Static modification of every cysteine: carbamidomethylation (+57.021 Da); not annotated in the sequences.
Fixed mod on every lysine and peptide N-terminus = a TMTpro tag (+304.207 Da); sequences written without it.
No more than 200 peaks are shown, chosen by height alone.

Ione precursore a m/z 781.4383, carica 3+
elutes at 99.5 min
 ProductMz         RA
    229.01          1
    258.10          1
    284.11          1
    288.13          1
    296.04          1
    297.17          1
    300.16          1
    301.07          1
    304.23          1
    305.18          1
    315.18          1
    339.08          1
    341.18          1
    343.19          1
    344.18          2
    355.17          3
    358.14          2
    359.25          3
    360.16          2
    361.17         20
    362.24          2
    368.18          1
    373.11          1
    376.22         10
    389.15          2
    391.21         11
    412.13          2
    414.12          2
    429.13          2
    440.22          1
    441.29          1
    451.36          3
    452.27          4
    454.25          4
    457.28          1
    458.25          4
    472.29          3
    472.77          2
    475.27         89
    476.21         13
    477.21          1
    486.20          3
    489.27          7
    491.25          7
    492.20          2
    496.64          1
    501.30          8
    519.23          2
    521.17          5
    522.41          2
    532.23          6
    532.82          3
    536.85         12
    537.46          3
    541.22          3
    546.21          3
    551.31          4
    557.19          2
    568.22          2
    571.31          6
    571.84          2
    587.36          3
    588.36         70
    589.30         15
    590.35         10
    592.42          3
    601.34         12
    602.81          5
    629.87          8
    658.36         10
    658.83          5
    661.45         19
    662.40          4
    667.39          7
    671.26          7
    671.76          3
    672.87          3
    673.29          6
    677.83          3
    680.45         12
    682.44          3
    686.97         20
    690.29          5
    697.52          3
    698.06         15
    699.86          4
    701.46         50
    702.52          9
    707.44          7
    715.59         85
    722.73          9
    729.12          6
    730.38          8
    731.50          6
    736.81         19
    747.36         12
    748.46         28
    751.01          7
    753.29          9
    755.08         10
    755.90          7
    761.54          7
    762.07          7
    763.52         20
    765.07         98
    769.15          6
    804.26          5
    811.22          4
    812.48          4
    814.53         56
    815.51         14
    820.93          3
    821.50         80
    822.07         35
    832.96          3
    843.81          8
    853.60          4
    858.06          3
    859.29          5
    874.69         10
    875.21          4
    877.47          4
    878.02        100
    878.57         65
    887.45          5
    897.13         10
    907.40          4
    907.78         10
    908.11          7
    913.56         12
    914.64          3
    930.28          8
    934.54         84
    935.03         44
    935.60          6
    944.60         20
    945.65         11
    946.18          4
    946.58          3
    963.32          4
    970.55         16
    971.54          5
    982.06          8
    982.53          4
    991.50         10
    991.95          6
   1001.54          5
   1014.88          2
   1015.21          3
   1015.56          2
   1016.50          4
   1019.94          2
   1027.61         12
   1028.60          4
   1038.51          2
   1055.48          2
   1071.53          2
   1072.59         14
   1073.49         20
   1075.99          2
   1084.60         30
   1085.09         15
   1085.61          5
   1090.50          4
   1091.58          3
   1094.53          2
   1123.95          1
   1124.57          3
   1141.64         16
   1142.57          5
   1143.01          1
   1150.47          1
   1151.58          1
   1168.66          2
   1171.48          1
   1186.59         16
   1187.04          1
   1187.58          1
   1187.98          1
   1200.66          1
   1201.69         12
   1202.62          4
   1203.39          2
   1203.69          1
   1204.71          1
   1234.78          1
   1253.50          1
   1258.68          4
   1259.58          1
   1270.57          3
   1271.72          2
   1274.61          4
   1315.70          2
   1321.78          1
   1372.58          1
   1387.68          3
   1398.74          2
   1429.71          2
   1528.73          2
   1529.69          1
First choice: WVASPVGAEGGGGVLLLNWR
Reliability: 99%
Modifications: only the fixed ones
Molecular formula: C102[13C]7H169N27[15N]2O28
Calculated monoisotopic mass: 2341.2867 Da
Mass error: +2.7 ppm
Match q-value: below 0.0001
Observed mass: 2341.293 Da
Residues whose order the peaks leave open: V2-A3, P5-V6, W19-R20
Marked peaks: 361.17 y2, 362.24 y2 iso1, 458.25 y3-NH3, 475.27 y3, 476.21 y3 iso1, 491.25 b1, 492.20 b1 iso1, 501.30 b7++, 536.85 b8++, 588.36 y4, 589.30 y4 iso1, 601.34 b9++, 629.87 b10++, 658.36 b11++, 661.45 b3, 686.97 b12++, 699.86 y14++, 701.46 y5, 702.52 y5 iso1, 715.59 b13++, 748.46 b4, 765.07 b14++, 814.53 y6, 815.51 y6 iso1, 821.50 b15++, 878.02 b16++, 913.56 y7, 914.64 y7 iso1, 934.54 b17++, 944.60 b6, 945.65 b6 iso1, 970.55 y8, 971.54 y8 iso1, 991.50 b18++, 1001.54 b7, 1027.61 y9, 1028.60 y9 iso1, 1072.59 b8, 1084.60 y10, 1141.64 y11, 1142.57 y11 iso1, 1201.69 b9, 1202.62 b9 iso1, 1258.68 b10, 1259.58 b10 iso1, 1315.70 b11

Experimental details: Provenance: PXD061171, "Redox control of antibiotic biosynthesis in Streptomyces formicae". Sample source (organism): Streptomyces formicae. The sample: material: whole-cell biomass; medium: SFM agar; time: 5 days growth. Protease for the digest: trypsin. Instrument = Orbitrap Eclipse; fragmentation = CID. Fragment m/z values are accurate only to about 0.5.